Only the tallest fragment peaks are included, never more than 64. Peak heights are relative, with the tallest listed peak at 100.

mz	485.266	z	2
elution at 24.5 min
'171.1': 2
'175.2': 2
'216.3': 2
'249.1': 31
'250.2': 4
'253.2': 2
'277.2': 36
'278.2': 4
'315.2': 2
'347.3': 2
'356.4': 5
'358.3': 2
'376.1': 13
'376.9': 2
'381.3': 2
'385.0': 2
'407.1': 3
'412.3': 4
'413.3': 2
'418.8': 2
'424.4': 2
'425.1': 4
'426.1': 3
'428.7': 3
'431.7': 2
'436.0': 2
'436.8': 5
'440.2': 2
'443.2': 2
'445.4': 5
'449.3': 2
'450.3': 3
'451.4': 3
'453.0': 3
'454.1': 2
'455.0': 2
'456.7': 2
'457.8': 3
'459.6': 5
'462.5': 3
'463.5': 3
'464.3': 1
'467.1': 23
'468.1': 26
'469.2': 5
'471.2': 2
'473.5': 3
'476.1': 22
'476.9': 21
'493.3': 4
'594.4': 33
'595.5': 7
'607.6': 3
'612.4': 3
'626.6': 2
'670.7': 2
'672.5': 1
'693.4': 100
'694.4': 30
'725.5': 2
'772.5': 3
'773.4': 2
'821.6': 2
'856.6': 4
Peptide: LYVTSTSAK, 90%
Formula: C43H72N10O15
Calculated monoisotopic mass: 968.5179 Da
Intensity explained: 54%
Bond coverage: 4 of 8
Stretches of unproven order: S5-K9
Matched peaks: 249.1 is a2, 277.2 is b2, 376.1 is b3, 376.9 is b3 M+1, 493.3 is y5, 594.4 is y6, 595.5 is y6 M+1, 693.4 is y7, 694.4 is y7 M+1, 856.6 is y8

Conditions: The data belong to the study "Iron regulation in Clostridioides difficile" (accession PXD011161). Derived from Clostridioides difficile 050-P50-2011. Sample details: material: cells (cytoplasmic proteome); genotype: wild type; treatment: high iron; dose: 15 µM iron; time: exponential growth phase; medium: Clostridium difficile minimal medium (CDMM). Protein cleavage by trypsin. Instrument: LTQ Orbitrap Elite; fragmentation: CID. Low-resolution MS/MS; allow 0.5 m/z on fragment masses.